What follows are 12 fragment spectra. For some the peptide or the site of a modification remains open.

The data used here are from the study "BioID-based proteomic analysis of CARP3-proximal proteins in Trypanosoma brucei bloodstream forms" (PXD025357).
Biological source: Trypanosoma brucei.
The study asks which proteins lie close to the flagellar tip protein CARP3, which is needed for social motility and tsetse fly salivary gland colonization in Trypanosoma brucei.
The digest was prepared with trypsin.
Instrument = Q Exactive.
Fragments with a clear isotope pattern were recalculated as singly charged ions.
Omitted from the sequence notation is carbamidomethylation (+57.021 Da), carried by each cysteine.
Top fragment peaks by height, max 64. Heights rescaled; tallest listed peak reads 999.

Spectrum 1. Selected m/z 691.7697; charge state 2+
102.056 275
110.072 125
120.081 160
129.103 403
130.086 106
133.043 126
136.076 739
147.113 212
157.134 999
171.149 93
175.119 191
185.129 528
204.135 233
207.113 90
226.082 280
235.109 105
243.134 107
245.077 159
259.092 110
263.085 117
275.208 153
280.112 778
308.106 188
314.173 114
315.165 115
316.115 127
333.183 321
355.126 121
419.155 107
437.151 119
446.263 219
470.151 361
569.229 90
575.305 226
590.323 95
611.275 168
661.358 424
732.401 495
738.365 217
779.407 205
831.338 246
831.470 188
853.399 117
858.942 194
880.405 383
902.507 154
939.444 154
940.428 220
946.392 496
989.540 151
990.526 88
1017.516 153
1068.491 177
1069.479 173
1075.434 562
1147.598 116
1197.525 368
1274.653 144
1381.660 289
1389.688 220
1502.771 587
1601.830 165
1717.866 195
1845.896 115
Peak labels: {"175.119": "y1 +R", "333.183": "y3 +SA", "611.275": "y5 +YD", "946.392": "y8 +DGY", "1075.434": "y9 +E", "308.106": "b2 +CF", "437.151": "b3 +E", "133.043": "a1", "280.112": "a2", "102.056": "E immonium", "120.081": "F immonium", "136.076": "Y immonium"}
First choice: CFEDGYYDSAR, 99%
Modified residues: only the fixed ones; Intensity explained: 27%; Bonds covered: 5 of 10; Taxon: Trypanosoma brucei

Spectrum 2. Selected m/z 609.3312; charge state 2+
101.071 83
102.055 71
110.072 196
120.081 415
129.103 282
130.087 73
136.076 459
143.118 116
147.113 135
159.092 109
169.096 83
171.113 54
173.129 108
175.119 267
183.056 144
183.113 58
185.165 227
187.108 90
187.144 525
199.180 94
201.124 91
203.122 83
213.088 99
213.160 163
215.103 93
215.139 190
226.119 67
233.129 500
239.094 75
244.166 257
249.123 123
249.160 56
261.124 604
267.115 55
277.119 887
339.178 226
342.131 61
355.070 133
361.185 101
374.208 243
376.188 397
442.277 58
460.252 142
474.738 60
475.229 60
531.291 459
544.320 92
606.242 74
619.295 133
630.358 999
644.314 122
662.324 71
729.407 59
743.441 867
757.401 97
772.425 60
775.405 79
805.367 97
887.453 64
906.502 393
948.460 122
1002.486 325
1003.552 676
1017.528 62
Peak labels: {"175.119": "y1 +R", "361.185": "y3 +GE", "460.252": "y4 +V", "531.291": "y5 +A", "630.358": "y6 +V", "743.441": "y7 +I", "906.502": "y8 +Y", "1003.552": "y9 +P", "215.103": "b2 +VD", "187.108": "a2", "374.208": "PYI internal", "102.055": "E immonium", "136.076": "Y immonium"}
First choice: VDPYIVAVGER, 99%
Modified residues: none; Intensity explained: 37%; Bonds covered: 8 of 10; Taxon: Trypanosoma brucei

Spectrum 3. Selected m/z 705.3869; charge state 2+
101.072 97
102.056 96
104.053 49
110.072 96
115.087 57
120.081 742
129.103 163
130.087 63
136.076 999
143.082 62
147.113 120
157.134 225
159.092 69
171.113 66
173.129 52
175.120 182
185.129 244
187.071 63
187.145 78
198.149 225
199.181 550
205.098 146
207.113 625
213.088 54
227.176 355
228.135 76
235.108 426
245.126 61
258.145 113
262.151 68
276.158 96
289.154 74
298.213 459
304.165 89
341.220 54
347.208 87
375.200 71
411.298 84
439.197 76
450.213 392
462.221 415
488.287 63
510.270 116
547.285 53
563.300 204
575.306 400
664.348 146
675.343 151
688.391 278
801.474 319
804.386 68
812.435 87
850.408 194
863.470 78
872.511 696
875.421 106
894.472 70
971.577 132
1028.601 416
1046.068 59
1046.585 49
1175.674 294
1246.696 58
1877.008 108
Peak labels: {"147.113": "y1 +K", "276.158": "y2 +E", "462.221": "y4 +GE", "575.306": "y5 +I", "688.391": "y6 +I", "801.474": "y7 +L", "872.511": "y8 +A", "971.577": "y9 +V", "1028.601": "y10 +G", "1175.674": "y11 +F", "1246.696": "y12 +A", "235.108": "b2 +YA", "439.197": "b4 +FG", "129.103": "y1-H2O", "130.087": "y1-NH3", "258.145": "y2-H2O", "207.113": "a2", "157.134": "AL-CO internal", "171.113": "VA internal", "185.129": "AL internal", "187.071": "GE internal", "199.181": "LI-CO internal", "205.098": "FG internal", "227.176": "LI internal", "228.135": "GVA internal", "298.213": "ALI internal", "304.165": "FGV internal", "341.220": "GVAL internal", "411.298": "ALII internal", "102.056": "E immonium", "120.081": "F immonium", "136.076": "Y immonium"}
First choice: YAFGVALIIGEEK, 99%
Modified residues: none; Intensity explained: 73%; Bonds covered: 11 of 12

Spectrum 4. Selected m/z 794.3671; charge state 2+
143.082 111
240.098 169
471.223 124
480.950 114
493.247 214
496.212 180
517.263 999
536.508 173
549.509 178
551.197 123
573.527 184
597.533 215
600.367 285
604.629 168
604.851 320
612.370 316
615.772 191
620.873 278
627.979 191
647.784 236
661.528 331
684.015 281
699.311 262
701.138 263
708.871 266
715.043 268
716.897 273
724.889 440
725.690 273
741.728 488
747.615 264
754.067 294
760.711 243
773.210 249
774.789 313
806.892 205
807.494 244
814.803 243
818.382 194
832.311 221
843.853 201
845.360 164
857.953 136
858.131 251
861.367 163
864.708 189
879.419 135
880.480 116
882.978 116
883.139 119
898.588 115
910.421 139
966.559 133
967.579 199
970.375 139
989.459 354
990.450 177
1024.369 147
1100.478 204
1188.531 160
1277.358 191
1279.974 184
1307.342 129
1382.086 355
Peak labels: {"517.263": "y5", "989.459": "y11", "1188.531": "y13 +AQ", "143.082": "b2 +AA", "471.223": "b5 +EQA", "1100.478": "y12-NH3"}
First choice: AAEQAQGSAGAEPSEGK, 90%
Modified residues: none; Intensity explained: 13%; Bonds covered: 5 of 16; Taxon: Trypanosoma brucei

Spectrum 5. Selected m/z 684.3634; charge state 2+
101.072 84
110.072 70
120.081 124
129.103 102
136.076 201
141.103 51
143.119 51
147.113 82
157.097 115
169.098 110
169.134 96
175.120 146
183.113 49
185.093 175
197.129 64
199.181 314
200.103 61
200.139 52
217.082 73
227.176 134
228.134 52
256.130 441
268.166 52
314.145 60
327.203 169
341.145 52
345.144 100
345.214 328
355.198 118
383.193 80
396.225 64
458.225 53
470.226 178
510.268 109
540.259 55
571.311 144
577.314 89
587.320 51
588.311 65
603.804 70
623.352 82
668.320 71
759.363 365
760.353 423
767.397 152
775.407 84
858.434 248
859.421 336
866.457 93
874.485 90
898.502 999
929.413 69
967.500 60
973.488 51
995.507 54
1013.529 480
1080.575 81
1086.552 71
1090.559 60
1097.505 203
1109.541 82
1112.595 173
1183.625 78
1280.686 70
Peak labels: {"175.120": "y1 +R", "898.502": "y8", "1013.529": "y9 +D", "1112.595": "y10 +V", "1183.625": "y11 +A", "1280.686": "y12 +P", "185.093": "b2 +SP", "256.130": "b3 +A", "355.198": "b4 +V", "470.226": "b5 +D", "157.097": "a2", "228.134": "a3", "327.203": "a4", "268.166": "PAV internal", "383.193": "PAVD internal"}
First choice: SPAVDPEAAIIER, 99%
Modified residues: none; Intensity explained: 37%; Bonds covered: 6 of 12; Taxon: Trypanosoma brucei

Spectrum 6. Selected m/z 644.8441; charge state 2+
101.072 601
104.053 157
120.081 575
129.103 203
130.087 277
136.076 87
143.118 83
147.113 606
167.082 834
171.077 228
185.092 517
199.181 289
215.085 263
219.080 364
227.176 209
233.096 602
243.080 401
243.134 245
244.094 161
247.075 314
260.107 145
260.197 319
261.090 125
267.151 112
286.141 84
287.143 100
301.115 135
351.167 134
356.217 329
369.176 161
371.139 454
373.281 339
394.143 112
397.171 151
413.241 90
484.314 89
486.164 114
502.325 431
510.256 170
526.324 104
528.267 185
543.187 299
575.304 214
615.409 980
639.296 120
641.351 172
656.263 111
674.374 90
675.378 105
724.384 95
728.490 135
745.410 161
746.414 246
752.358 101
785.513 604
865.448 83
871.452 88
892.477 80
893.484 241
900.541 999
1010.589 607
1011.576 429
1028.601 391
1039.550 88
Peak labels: {"147.113": "y1 +K", "260.197": "y2 +I", "373.281": "y3 +L", "502.325": "y4 +E", "615.409": "y5 +L", "728.490": "y6 +I", "785.513": "y7 +G", "900.541": "y8 +D", "1028.601": "y9 +Q", "261.090": "b2 +EM", "129.103": "y1-H2O", "130.087": "y1-NH3", "484.314": "y4-H2O", "1010.589": "y9-H2O", "1011.576": "y9-NH3", "243.080": "b2-H2O", "371.139": "b3-H2O", "486.164": "b4-H2O", "543.187": "b5-H2O", "233.096": "a2", "199.181": "IL-CO internal", "227.176": "IL internal", "243.134": "LE internal", "244.094": "QD internal", "260.107": "MQ internal", "286.141": "DGI internal", "301.115": "QDG internal", "356.217": "ILE internal", "413.241": "GILE internal", "101.072": "Q immonium", "104.053": "M immonium"}
First choice: EMQDGILELIK, 99%
Modified residues: none; Intensity explained: 63%; Bonds covered: 9 of 10

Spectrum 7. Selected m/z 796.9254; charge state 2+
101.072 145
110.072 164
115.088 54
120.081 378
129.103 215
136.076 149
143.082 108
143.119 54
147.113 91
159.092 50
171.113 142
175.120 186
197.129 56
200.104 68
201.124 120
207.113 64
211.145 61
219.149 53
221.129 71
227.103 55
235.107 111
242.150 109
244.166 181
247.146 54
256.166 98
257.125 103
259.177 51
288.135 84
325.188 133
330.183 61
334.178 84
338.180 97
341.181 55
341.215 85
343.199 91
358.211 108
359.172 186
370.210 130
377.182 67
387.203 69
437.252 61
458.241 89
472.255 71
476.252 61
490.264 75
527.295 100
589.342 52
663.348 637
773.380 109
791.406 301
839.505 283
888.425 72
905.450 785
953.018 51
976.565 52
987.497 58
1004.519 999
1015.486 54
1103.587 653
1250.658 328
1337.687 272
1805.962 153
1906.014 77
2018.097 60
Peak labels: {"175.120": "y1 +R", "338.180": "y2 +Y", "437.252": "y3 +V", "663.348": "y5 +PE", "791.406": "y6 +Q", "905.450": "y7 +N", "1004.519": "y8 +V", "1103.587": "y9 +V", "1250.658": "y10 +F", "1337.687": "y11 +S", "143.082": "b2 +AA", "256.166": "b3 +L", "343.199": "b4 +S", "490.264": "b5 +F", "589.342": "b6 +V", "888.425": "y7-NH3", "987.497": "y8-NH3", "325.188": "b4-H2O", "472.255": "b5-H2O", "115.088": "a2", "201.124": "LS internal", "207.113": "SF-CO internal", "219.149": "FV-CO internal", "227.103": "PE internal", "235.107": "SF internal", "247.146": "FV internal", "334.178": "SFV internal", "101.072": "Q immonium", "120.081": "F immonium", "136.076": "Y immonium"}
First choice: AALSFVVNQPEVYR, 99%
Modified residues: none; Intensity explained: 65%; Bonds covered: 11 of 13; Taxon: Trypanosoma brucei

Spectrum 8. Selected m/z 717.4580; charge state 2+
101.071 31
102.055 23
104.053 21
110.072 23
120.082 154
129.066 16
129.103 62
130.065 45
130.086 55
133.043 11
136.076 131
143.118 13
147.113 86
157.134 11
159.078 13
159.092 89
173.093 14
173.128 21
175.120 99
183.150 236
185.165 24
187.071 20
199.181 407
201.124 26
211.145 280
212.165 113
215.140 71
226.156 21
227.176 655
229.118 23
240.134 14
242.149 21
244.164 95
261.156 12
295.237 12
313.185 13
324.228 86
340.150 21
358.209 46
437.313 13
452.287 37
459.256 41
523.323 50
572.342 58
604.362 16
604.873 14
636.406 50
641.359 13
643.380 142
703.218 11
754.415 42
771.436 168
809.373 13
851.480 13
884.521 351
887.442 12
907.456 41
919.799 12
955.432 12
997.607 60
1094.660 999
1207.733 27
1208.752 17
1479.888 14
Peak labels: {"147.113": "y1 +K", "244.164": "y2 +P", "358.209": "y3 +N", "459.256": "y4 +T", "572.342": "y5 +L", "643.380": "y6 +A", "771.436": "y7 +Q", "884.521": "y8 +L", "997.607": "y9 +I", "1094.660": "y10 +P", "1207.733": "y11 +L", "227.176": "b2 +IL", "437.313": "b4 +LP", "129.103": "y1-H2O", "130.086": "y1-NH3", "226.156": "y2-H2O", "313.185": "y6-H2O++", "754.415": "y7-NH3", "199.181": "a2", "183.150": "LP-CO internal", "211.145": "LP internal", "215.140": "LT internal", "242.149": "LQ internal", "324.228": "LLP internal", "452.287": "PILQ internal", "523.323": "PILQA internal", "636.406": "PILQAL internal", "101.071": "Q immonium"}
First choice: ILLPILQALTNPK, 99%
Modified residues: none; Intensity explained: 79%; Bonds covered: 11 of 12; Taxon: Trypanosoma brucei

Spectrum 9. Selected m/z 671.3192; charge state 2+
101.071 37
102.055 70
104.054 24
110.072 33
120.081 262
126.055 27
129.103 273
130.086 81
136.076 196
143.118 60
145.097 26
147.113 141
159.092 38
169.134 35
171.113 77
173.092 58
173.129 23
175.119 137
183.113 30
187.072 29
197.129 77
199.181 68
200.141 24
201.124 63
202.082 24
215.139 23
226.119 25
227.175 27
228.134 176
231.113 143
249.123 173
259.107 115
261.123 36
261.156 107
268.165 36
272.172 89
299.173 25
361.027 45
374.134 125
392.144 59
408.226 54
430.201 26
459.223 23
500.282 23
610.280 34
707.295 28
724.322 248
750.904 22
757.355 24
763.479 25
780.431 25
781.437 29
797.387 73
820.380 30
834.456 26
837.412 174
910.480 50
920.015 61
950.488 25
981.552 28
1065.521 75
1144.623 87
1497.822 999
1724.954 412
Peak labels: {"147.113": "y1 +K", "261.156": "y2 +N", "408.226": "y3 +F", "610.280": "y5 +SD", "724.322": "y6 +N", "837.412": "y7 +L", "950.488": "y8 +L", "1065.521": "y9 +D", "392.144": "b3 +EFD", "129.103": "y1-H2O", "130.086": "y1-NH3", "707.295": "y6-NH3", "820.380": "y7-NH3", "259.107": "b2-H2O", "374.134": "b3-H2O", "102.055": "a1", "249.123": "a2", "120.081": "F immonium"}
First choice: EFDLLNSDFNK, 99%
Modified residues: none; Intensity explained: 36%; Bonds covered: 8 of 10; Taxon: Trypanosoma brucei

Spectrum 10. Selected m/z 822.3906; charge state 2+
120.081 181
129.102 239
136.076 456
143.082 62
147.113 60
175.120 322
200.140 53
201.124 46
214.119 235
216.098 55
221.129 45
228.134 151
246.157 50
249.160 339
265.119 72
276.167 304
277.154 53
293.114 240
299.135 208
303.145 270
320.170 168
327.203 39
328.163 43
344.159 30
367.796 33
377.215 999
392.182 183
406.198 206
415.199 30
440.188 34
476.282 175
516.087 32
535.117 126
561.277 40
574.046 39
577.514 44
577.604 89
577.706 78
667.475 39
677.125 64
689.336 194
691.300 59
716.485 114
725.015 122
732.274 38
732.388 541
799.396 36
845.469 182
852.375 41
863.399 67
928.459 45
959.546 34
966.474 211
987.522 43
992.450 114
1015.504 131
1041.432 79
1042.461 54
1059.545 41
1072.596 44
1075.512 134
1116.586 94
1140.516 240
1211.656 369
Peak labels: {"175.120": "y1 +R", "689.336": "y6", "863.399": "y8 +SS", "992.450": "y9 +E", "277.154": "b2 +YI", "406.198": "b3 +E", "1075.512": "y10-CH4SO", "249.160": "a2", "120.081": "F immonium", "136.076": "Y immonium"}
First choice: YIEVFESSPAAM(+15.99)QR, 90%
Modified residues: oxidation on M12; Intensity explained: 23%; Bonds covered: 6 of 13; Taxon: Trypanosoma brucei

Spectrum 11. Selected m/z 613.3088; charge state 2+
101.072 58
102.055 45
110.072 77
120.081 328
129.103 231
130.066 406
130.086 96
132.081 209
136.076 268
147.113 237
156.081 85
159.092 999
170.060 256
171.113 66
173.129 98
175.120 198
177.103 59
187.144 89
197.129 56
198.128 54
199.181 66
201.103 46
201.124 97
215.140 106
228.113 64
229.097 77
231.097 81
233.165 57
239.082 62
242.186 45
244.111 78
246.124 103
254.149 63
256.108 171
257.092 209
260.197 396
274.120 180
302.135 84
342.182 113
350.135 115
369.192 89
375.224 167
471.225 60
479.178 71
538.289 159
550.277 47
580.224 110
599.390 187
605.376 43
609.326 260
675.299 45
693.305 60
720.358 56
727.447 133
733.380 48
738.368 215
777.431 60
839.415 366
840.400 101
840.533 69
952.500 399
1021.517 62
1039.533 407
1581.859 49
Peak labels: {"147.113": "y1 +K", "260.197": "y2 +I", "375.224": "y3 +D", "538.289": "y4 +Y", "609.326": "y5 +A", "738.368": "y6 +E", "839.415": "y7 +T", "952.500": "y8 +L", "1039.533": "y9 +S", "274.120": "b2 +WS", "129.103": "y1-H2O", "130.086": "y1-NH3", "242.186": "y2-H2O", "720.358": "y6-H2O", "1021.517": "y9-H2O", "256.108": "b2-H2O", "369.192": "b3-H2O", "246.124": "a2", "173.129": "SL-CO internal", "187.144": "LT-CO internal", "197.129": "LT-H2O internal", "201.124": "SL internal", "215.140": "LT internal", "231.097": "TE internal", "302.135": "TEA internal", "350.135": "AYD internal", "479.178": "EAYD internal", "102.055": "E immonium", "136.076": "Y immonium", "159.092": "W immonium"}
First choice: WSLTEAYDIK, 99%
Modified residues: none; Intensity explained: 61%; Bonds covered: 9 of 9

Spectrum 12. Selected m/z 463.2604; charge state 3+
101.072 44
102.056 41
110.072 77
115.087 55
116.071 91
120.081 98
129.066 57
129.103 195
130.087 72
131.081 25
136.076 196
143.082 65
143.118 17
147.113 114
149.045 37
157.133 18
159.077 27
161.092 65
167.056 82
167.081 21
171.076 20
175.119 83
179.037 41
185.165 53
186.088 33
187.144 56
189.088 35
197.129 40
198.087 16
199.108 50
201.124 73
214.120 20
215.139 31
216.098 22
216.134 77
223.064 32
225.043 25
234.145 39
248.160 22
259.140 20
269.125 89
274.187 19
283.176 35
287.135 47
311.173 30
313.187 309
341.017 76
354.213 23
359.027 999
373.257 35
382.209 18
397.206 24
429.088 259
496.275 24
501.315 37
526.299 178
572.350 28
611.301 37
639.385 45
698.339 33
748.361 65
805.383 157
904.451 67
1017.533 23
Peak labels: {"147.113": "y1 +K", "382.209": "y6++", "313.187": "b5++", "129.103": "y1-H2O", "130.087": "y1-NH3", "185.165": "a2", "101.072": "Q immonium", "102.056": "E immonium"}
First choice: VLQQRKEMIDK, 60%